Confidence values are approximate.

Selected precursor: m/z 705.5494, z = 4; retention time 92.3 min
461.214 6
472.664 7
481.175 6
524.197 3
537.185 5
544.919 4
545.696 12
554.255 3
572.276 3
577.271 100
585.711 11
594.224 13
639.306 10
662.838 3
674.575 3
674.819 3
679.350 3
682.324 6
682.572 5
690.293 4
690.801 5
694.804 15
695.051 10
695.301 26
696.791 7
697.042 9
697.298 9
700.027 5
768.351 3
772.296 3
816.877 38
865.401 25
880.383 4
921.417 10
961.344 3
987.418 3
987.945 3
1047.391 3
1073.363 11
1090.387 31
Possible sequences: none found
Precursor neutral mass: 2818.168 Da

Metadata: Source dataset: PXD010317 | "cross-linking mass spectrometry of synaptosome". In terms of species, the sample is from Mus musculus. Recorded for this sample: run type: fraction series; strain: C57BL/6; material: cerebellum; extract: synaptosome fraction; treatment: DSSO cross-linking; fraction: SCX fraction 18. Enzyme: trypsin. Which instrument and fragmentation? LTQ Orbitrap Elite and CID.